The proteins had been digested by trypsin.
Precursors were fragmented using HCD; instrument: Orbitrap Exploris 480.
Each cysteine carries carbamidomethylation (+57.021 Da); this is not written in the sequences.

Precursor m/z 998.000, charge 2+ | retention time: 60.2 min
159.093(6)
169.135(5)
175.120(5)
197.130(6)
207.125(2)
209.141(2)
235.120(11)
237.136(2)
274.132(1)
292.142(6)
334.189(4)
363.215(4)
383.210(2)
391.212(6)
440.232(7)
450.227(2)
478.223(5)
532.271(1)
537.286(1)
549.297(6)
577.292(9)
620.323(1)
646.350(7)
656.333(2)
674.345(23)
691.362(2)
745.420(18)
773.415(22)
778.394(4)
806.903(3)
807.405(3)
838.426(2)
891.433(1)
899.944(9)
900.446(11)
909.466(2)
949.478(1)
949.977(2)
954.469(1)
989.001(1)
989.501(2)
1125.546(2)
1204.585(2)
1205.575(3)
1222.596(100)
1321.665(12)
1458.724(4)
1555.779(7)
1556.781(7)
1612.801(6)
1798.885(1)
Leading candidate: PVWGPHVPESAFATCLAR
Match probability: 0.99
Mods: only the fixed ones
Chemical formula: C91H135N25O24S
Explained intensity: 93%
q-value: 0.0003
Neutral mass: 1993.985 Da
Peak annotations:
175.120	y1
620.323	y5
691.362	y6
838.426	y7
909.466	y8
1125.546	y10
1222.596	y11
1321.665	y12
1458.724	y13
1555.779	y14
778.394	y14^2
1612.801	y15
806.903	y15^2
1798.885	y16
899.944	y16^2
949.478	y17^2
197.130	b2
383.210	b3
440.232	b4
537.286	b5
674.345	b6
773.415	b7
1204.585	y11-H2O
1205.575	y11-NH3
891.433	y16-NH3^2
656.333	b6-H2O
169.135	a2
646.350	a6
745.420	a7
989.001	precursor-H2O^2
989.501	precursor-NH3^2
207.125	int. PH-CO
209.141	int. HV-CO
235.120	int. PH
237.136	int. HV
292.142	int. GPH
334.189	int. PHV
391.212	int. GPHV
478.223	int. WGPH
159.093	W immonium
807.405	y15^2 13C
900.446	y16^2 13C
949.977	y17^2 13C
1556.781	y14 13C